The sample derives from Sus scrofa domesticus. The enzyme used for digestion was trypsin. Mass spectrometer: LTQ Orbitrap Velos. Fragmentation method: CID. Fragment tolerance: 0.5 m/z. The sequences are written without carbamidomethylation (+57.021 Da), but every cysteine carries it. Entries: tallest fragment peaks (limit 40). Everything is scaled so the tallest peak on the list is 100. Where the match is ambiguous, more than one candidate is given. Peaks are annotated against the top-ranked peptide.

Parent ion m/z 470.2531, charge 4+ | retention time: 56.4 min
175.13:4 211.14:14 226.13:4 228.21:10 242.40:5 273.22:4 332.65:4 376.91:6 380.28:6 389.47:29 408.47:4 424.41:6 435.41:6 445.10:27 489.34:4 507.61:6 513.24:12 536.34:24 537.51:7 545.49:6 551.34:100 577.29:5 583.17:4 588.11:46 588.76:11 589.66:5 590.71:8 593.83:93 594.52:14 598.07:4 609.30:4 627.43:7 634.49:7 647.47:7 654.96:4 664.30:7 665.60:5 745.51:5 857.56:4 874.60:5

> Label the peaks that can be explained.
y1 = 175.13 | y3 = 435.41 | y4 = 536.34 | y6++ = 389.47 | y10++ = 634.49 | y12+++ = 513.24 | y14+++ = 593.83 | b2 = 228.21 | b7 = 857.56 | y5-NH3 = 647.47 | y7-H2O++ = 445.10 | b2-NH3 = 211.14 | b5-NH3 = 594.52 | b9++ or y13+++ = 551.34 | y4 13C = 537.51

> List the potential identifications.
VQNIRDMDELKTFLR
Estimated confidence: 99%